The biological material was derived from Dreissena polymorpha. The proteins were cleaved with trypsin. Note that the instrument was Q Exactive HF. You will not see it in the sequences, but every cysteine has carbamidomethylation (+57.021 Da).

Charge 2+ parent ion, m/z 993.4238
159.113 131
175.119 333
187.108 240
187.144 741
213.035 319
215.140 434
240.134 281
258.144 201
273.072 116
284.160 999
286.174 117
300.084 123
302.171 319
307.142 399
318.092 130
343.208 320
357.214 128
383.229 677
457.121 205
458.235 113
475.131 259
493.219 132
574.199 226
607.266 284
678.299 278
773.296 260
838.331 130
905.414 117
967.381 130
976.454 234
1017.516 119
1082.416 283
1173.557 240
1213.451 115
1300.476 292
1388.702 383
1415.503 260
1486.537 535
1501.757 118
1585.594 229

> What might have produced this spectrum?
TLSVVADSMDECANWCK
Confidence in the match: very strong, 99%

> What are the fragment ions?
y2 (307.142), y3 (493.219), y4 (607.266), y5 (678.299), y6 (838.331), y7 (967.381), y8 (1082.416), y9 (1213.451), y10 (1300.476), y11 (1415.503), y12 (1486.537), y13 (1585.594), b2 (215.140), b3 (302.171), b3-H2O (284.160), b4-H2O (383.229), a2 (187.144), int. SV-CO (159.113), int. SV (187.108), int. SVV (286.174), int. SVVA (357.214)

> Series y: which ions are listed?
y2, y3, y4, y5, y6, y7, y8, y9, y10, y11, y12 and y13.